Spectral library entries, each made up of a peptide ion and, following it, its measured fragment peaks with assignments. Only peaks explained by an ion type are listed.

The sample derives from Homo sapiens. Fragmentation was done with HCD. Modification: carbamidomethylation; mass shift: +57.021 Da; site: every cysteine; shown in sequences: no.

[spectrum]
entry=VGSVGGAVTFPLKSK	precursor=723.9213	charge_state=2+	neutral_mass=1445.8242
m/z  Relative  ion
1104.643  64  y11
1047.618  19  y10
990.597  9  y9
919.563  17  y8
820.493  36  y7
719.446  21  y6
572.377  90  y5
510.267  8  b7-H2O
486.308  8  int. FPLK
362.240  24  y3
339.239  48  int. PLK
325.187  8  b4-H2O
301.151  11  int. GSVG
285.156  13  int. VGGA
244.129  63  b3
234.145  21  y2
226.119  81  b3-H2O
216.135  14  a3
214.119  10  int. VGG
211.144  21  int. PL
187.108  10  int. SV
186.088  9  int. GGA
183.149  19  int. PL-CO
159.113  27  int. SV-CO
157.097  43  b2
147.113  11  y1
145.061  12  int. GS
129.102  100  a2
120.081  24  imm. F
Confidence in the match: almost certain

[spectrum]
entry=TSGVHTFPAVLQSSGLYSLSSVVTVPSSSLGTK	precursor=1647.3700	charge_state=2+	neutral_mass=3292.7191
m/z  Relative  ion
2711.425  2  y27
2564.367  9  y26
2518.299  18  b25
2500.284  7  b25-H2O
2401.221  2  b24-H2O
2318.205  7  b23
2297.235  4  y23
2219.146  3  b22
2184.132  2  y22
2056.082  2  y21
2033.023  2  b20
1969.042  1  y20
1946.008  2  b19
1881.996  2  y19
1745.878  4  b17
1711.897  2  y17
1638.356  7  p-H2O²⁺
1582.827  3  b16
1548.853  4  y16
1475.287  3  y29²⁺
1461.816  3  y15
1412.702  1  b14
1348.728  5  y14
1325.679  2  b13
1261.701  4  y13
1238.651  6  b12
1174.666  2  y12
1110.594  6  b11
1075.598  12  y11
997.507  8  b10
979.502  2  b10-H2O
976.529  15  y10
898.439  4  b9
875.481  10  y9
776.413  100  y8
758.403  6  y8-H2O
730.350  16  b7
712.339  12  b7-H2O
702.358  3  a7
679.361  2  y7
592.329  3  y6
583.283  9  b6
565.270  4  b6-H2O
555.288  2  a6
505.298  4  y5
482.235  5  b5
454.237  3  a5
418.266  3  y4
305.181  3  y3
Confidence in the match: almost certain

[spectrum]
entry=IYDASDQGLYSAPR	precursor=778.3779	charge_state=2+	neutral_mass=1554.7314
m/z  Relative  ion
1279.597  28  y12
1262.577  3  y12-NH3
1164.570  17  y11
1093.532  28  y10
1006.499  20  y9
891.472  27  y8
874.447  10  y8-NH3
763.413  39  y7
706.392  12  y6
593.307  34  y5
463.221  3  b4
435.228  3  a4
430.243  31  y4
392.184  44  b3
389.130  3  int. DASD
350.136  12  int. YDA
343.210  19  y3
331.126  3  int. SDQ
279.099  20  int. YD
277.156  26  b2
274.104  6  int. DAS
272.173  39  y2
256.094  4  int. DAS-H2O
255.146  12  y2-NH3
251.104  5  int. YS
249.161  100  a2
244.094  4  int. DQ
233.093  3  int. YS-H2O
187.072  9  int. DA
175.120  15  y1
159.077  7  int. AS
136.076  97  imm. Y
Confidence in the match: almost certain